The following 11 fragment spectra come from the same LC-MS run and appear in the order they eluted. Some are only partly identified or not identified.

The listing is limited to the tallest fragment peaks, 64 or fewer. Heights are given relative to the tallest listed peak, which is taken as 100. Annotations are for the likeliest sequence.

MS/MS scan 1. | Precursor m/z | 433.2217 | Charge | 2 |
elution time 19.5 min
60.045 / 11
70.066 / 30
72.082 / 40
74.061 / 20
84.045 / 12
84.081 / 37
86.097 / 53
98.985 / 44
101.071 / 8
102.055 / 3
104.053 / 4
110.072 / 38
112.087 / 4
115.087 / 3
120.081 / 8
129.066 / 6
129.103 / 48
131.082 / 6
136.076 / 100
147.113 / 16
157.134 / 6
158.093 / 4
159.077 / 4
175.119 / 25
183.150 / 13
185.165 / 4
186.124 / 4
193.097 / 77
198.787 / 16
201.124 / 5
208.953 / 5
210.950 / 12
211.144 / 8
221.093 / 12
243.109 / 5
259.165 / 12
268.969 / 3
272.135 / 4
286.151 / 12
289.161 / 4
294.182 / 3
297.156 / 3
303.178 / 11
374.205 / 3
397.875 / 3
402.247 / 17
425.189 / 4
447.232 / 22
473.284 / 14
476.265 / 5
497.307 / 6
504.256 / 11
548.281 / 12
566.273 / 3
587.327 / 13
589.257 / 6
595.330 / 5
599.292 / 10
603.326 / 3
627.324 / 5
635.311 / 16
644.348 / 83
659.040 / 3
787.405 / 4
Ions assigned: nothing assigned
Assignment: no reliable match

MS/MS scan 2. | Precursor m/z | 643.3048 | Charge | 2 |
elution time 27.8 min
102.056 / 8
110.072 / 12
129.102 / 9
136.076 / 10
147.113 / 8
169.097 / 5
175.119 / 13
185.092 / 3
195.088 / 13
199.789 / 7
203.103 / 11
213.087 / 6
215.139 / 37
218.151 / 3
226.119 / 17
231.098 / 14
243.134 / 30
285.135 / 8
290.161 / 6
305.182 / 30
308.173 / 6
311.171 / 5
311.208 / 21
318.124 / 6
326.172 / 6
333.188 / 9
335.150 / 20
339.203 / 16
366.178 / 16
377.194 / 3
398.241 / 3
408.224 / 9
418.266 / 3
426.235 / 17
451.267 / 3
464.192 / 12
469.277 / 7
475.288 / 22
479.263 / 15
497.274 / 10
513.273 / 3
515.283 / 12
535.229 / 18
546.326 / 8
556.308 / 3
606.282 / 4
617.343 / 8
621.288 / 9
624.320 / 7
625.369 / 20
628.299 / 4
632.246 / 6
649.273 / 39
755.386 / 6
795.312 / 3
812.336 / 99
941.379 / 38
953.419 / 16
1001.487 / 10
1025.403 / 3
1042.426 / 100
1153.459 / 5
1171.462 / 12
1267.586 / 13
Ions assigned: nothing assigned
Assignment: no peptide assigned
Part of the spectrum fits: LETEYNAEC[Carbamidomethyl]R, 2+, precursor 642.78. Ions: 175.12 y1 | 243.13 b2 | 335.15 y2 | 464.19 y3 | 535.23 y4 | 649.27 y5 | 812.34 y6 | 941.38 y7 | 1042.43 y8 | 1171.46 y9

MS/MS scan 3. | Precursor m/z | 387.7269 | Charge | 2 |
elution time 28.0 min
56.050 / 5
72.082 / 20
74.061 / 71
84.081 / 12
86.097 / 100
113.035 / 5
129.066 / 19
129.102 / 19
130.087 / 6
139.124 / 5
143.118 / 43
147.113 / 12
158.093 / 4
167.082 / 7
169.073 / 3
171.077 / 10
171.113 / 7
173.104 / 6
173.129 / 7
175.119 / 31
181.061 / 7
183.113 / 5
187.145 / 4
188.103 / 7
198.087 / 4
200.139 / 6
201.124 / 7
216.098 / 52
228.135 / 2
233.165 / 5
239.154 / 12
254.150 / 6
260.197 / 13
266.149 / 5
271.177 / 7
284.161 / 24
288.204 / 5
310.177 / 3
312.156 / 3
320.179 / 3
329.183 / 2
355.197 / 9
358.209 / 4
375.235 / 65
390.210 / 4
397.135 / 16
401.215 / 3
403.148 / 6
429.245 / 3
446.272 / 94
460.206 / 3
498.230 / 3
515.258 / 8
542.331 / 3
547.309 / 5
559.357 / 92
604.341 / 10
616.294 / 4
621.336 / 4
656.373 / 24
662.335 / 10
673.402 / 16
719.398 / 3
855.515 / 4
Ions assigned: 175.12 y1 | 288.20 y2 | 375.24 y3 | 446.27 y4 | 559.36 y5 | 673.40 y6 | 216.10 b2 | 329.18 b3 | 158.09 y1-NH3 | 271.18 y2-NH3 | 358.21 y3-NH3 | 429.25 y4-NH3 | 542.33 y5-NH3 | 656.37 y6-NH3 | 198.09 b2-H2O | 312.16 b3-NH3 | 74.06 a1 | 188.10 a2 | 173.13 internal SI-CO | 183.11 internal SI-H2O | 200.14 internal NL-CO | 201.12 internal SI | 228.14 internal NL | 86.10 immonium L/I
Assignment: TNLASIR
Estimated confidence: 99%

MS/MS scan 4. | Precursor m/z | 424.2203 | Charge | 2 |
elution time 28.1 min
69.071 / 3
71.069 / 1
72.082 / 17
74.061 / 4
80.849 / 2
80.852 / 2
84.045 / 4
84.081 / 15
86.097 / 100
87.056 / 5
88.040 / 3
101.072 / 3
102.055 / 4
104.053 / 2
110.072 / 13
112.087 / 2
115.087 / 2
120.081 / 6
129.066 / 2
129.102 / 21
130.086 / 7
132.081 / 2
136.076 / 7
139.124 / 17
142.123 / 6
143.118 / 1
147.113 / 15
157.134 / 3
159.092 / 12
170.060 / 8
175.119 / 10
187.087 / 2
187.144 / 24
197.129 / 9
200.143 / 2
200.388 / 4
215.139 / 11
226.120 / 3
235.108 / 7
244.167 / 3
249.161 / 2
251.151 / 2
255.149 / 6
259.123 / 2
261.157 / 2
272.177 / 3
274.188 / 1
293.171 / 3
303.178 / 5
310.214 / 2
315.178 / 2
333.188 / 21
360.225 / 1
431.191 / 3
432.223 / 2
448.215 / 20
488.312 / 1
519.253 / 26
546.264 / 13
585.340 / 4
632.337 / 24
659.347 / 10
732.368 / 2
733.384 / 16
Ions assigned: nothing assigned
Assignment: none found

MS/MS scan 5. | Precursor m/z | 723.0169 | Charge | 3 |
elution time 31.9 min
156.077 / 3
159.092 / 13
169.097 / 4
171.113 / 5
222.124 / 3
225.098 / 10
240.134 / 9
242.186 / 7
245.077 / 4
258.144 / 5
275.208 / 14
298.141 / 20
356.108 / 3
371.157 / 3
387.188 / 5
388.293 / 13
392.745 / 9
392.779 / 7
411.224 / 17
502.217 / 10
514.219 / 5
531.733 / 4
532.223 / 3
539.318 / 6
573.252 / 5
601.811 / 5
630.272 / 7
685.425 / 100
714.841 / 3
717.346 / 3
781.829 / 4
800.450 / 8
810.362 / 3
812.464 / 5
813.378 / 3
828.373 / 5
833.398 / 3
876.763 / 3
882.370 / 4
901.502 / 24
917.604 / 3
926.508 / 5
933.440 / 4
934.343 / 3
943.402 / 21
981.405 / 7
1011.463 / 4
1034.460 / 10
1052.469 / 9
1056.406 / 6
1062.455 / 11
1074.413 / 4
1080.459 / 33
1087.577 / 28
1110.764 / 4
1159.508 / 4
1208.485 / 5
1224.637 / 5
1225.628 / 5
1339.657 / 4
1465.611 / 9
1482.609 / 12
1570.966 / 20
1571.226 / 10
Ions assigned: nothing assigned
Assignment: none found

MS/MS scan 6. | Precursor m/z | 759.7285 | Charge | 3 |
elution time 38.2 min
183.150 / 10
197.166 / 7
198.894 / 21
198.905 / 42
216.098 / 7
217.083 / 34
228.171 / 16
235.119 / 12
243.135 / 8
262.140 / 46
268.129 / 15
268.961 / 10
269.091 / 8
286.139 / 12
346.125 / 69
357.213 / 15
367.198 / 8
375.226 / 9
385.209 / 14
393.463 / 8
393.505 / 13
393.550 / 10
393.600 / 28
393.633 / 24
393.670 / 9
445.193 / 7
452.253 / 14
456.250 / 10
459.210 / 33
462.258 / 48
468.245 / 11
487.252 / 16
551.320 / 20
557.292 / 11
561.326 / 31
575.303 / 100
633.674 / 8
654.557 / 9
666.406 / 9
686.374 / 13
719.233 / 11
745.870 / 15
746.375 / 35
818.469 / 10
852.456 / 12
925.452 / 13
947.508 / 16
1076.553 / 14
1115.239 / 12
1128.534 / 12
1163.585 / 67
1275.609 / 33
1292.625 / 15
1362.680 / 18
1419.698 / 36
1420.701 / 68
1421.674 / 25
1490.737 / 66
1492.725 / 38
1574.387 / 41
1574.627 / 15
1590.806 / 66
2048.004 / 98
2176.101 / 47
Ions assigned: nothing assigned
Assignment: not identified
Part of the spectrum fits: VKSEEIVAGAQSEEKEVSIDK, 3+, precursor 759.06. Ions: 228.17 b2 | 262.14 y2 | 375.23 y3 | 462.26 y4 | 561.33 y5 | 686.37 b6 | 947.51 y8 | 1076.55 y9 | 1163.59 y10 | 1362.68 y12 | 1419.70 y13 | 1490.74 y14 | 2048.00 y19 | 2176.10 y20

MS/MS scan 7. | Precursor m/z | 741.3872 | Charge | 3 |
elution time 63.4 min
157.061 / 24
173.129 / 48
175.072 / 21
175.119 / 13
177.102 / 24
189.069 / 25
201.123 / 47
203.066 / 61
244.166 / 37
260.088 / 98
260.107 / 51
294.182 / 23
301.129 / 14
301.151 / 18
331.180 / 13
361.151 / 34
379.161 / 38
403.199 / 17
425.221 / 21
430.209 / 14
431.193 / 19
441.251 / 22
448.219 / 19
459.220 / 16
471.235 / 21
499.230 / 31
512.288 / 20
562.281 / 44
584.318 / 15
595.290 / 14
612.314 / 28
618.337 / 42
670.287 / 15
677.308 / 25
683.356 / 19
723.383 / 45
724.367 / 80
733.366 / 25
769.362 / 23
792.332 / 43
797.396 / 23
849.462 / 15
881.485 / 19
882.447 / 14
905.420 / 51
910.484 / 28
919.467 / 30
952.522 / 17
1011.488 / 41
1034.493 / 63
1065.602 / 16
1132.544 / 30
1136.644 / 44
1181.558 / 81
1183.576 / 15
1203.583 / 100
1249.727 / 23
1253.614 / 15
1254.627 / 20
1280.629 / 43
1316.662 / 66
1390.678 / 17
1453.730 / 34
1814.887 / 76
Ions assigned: nothing assigned
Assignment: no peptide assigned
Part of the spectrum fits: SDGFPTYHLANIIDDHFMK, 3+, precursor 741.02. Ions: 203.07 b2 | 260.09 b3 | 425.22 y3 | 562.28 y4 | 677.31 y5 | 792.33 y6 | 905.42 y7 | 1132.54 y9 | 1203.58 y10 | 1316.66 y11 | 1453.73 y12 | 1814.89 y15

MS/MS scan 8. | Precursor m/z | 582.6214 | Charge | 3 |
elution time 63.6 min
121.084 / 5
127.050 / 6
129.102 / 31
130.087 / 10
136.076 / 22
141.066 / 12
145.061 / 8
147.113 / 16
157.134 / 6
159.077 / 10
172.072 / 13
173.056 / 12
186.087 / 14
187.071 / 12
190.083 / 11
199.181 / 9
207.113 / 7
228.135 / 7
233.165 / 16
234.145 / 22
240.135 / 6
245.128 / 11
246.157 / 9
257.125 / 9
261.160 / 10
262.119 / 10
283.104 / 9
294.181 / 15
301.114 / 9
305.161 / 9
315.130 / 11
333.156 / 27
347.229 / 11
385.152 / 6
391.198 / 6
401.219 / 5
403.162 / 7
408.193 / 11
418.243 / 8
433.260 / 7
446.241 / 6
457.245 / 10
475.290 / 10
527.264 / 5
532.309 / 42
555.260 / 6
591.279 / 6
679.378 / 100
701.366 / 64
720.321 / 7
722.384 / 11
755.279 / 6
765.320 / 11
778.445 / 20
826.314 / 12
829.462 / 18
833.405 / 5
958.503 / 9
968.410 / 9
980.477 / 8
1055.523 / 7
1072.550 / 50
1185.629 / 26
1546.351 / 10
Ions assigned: 147.11 y1 | 294.18 y2 | 457.25 y3 | 401.22 b4 | 129.10 y1-H2O | 130.09 y1-NH3 | 136.08 immonium Y
Assignment: KANSDKAEMSLNYFK
Estimated confidence: 65%
Other candidates: another sequence or form 35%

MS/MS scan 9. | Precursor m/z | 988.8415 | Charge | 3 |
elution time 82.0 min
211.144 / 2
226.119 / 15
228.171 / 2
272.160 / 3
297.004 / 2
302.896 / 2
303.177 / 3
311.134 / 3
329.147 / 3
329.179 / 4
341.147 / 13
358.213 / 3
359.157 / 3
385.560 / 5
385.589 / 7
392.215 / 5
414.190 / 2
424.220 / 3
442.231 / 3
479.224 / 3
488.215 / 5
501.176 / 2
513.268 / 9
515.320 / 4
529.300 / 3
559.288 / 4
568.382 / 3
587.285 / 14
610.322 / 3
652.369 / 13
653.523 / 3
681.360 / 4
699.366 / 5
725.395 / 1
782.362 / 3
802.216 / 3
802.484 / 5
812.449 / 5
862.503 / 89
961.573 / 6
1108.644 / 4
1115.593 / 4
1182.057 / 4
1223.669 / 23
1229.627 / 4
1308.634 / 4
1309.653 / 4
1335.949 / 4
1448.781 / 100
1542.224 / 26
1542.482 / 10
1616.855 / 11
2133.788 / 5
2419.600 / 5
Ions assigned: 392.22 y4 | 652.37 y6 | 862.50 y8 | 961.57 y9 | 1108.64 y10 | 1223.67 y11 | 1448.78 y13 | 329.15 b4-H2O | 442.23 b5-H2O | 513.27 b6-H2O | 699.37 b8-H2O | 812.45 b9-H2O | 211.14 internal PI | 226.12 internal PQ | 272.16 internal SLA | 341.15 internal PQD | 358.21 internal PIF | 359.16 internal GTEA | 488.22 internal PQDF | 587.29 internal PQDFV
Assignment: SATSLASVIGTEAC[Carbamidomethyl]PAPQDFVPIFLSSAK
Estimated confidence: 90%

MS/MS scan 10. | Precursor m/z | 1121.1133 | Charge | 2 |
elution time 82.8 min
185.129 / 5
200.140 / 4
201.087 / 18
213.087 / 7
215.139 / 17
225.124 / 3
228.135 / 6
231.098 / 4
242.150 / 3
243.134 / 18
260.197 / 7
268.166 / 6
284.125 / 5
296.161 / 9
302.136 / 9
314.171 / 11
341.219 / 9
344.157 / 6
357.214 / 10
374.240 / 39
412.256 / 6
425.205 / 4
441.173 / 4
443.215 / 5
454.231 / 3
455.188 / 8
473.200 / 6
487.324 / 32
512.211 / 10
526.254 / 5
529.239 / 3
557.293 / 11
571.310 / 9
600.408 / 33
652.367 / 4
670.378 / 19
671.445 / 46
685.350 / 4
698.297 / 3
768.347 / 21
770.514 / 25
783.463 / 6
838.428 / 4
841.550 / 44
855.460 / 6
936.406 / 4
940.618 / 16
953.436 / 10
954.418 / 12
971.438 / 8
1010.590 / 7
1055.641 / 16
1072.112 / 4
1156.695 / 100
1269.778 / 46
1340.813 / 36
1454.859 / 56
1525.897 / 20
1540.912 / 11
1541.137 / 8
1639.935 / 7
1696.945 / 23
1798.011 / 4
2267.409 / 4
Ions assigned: nothing assigned
Assignment: no confident match
Part of the spectrum fits: ELAETGNANAITDVAVALINIK, 2+, precursor 1120.61. Ions: 243.13 b2 | 260.20 y2 | 314.17 b3 | 374.24 y3 | 443.22 b4 | 487.32 y4 | 600.41 y5 | 671.45 y6 | 770.51 y7 | 841.55 y8 | 940.62 y9 | 971.44 b10 | 1055.64 y10 | 1156.70 y11 | 1269.78 y12 | 1340.81 y13 | 1454.86 y14 | 1525.90 y15 | 1639.94 y16 | 1798.01 y18

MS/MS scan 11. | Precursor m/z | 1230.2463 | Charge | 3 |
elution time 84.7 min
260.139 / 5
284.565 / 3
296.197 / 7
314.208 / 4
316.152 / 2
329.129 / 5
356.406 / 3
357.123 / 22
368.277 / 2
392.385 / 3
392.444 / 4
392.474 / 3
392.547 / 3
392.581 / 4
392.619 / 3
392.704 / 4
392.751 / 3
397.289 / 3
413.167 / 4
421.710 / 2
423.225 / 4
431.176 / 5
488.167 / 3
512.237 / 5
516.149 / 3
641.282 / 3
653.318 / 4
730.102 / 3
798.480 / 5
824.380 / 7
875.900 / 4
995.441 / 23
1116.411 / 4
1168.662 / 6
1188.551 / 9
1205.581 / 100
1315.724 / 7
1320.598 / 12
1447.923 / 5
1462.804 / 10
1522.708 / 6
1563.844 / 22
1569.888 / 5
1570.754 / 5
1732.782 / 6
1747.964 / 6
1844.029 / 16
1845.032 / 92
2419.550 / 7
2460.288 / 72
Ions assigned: 423.23 y3 | 653.32 y5 | 824.38 y7 | 995.44 y9 | 1205.58 y11 | 1320.60 y12 | 314.21 b3 | 1188.55 y11-NH3 | 296.20 b3-H2O | 316.15 internal SVE | 431.18 internal SVED
Assignment: LISVEDVEYILSSHYNETEFDPLGNGNTEFEK
Estimated confidence: 60%
Other candidates: another sequence or form 40%

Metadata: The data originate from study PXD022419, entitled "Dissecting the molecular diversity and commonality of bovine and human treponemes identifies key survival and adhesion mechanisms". Sample conditions: organism: Treponema phagedenis; material: cell pellet. Protein cleavage by trypsin. Which instrument? Q Exactive.